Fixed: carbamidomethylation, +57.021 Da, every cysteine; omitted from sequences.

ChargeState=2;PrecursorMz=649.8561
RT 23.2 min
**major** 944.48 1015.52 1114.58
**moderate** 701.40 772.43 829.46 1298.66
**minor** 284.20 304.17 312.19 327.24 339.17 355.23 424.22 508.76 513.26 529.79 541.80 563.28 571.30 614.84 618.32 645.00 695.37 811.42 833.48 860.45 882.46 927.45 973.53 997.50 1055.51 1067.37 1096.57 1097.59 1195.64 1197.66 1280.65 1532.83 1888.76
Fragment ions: 284.20 b3; 304.17 y2; 355.23 b4; 701.40 y6; 772.43 y7; 829.46 y8; 882.46 b10; 927.45 y9-NH3; 944.48 y9; 997.50 y10-H2O; 1015.52 y10; 1096.57 y11-H2O; 1114.58 y11
Candidate: AIVAN[Deamidated]GAGNIIER
How sure: very high, 99%
Could also be: none close
PTMs: deamidation on N5; Calculated mass: 1297.6990 Da; Error: -1.1 ppm; Backbone bonds with an ion: 8 of 12; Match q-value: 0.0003

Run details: Species of origin: Phytophthora nicotianae. Proteolysis was carried out with trypsin. Measured on timsTOF Pro.